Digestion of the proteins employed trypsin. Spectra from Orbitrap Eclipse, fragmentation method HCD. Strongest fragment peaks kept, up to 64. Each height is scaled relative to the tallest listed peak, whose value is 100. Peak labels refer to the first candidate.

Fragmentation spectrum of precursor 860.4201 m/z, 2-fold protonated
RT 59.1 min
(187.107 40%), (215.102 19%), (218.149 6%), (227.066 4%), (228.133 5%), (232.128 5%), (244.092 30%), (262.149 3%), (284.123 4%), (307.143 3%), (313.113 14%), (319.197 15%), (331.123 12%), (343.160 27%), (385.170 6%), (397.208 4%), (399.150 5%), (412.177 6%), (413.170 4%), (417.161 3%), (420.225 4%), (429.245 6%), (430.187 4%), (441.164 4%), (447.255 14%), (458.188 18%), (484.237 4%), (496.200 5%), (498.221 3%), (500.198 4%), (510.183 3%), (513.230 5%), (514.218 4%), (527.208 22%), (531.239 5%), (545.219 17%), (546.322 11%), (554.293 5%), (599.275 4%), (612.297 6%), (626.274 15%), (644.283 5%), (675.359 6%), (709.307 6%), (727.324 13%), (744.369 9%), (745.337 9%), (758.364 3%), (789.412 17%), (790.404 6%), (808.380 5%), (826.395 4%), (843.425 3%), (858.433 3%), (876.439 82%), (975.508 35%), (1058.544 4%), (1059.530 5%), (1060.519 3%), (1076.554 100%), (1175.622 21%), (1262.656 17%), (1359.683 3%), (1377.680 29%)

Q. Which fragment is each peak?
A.
| m/z | ion |
|---|---|
| 218.15 | y2 |
| 319.20 | y3 |
| 447.26 | y4 |
| 546.32 | y5 |
| 675.36 | y6 |
| 789.41 | y7 |
| 876.44 | y8 |
| 975.51 | y9 |
| 1076.55 | y10 |
| 1175.62 | y11 |
| 1262.66 | y12 |
| 1377.68 | y13 |
| 215.10 | b2 |
| 343.16 | b3 |
| 458.19 | b4 |
| 545.22 | b5 |
| 644.28 | b6 |
| 745.34 | b7 |
| 429.25 | y4-H2O |
| 858.43 | y8-H2O |
| 1058.54 | y10-H2O |
| 1059.53 | y10-NH3 |
| 1359.68 | y13-H2O |
| 744.37 | y14-H2O^2+ |
| 441.16 | b4-NH3 |
| 527.21 | b5-H2O |
| 626.27 | b6-H2O |
| 727.32 | b7-H2O |
| 826.40 | b8-H2O |
| 187.11 | a2 |
| 228.13 | int. VQ |
| 244.09 | int. QD |
| 313.11 | int. QDS-H2O |
| 331.12 | int. QDS |

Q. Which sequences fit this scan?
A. DVQDSVTVSNEVQTAK (prob. 0.99)

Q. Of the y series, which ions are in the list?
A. y2, y3, y4, y5, y6, y7, y8, y9, y10, y11, y12 and y13.

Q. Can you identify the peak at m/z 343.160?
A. The peak at m/z 343.160 is assigned to b3, which represents the first 3 residues (DVQ), charge 1+.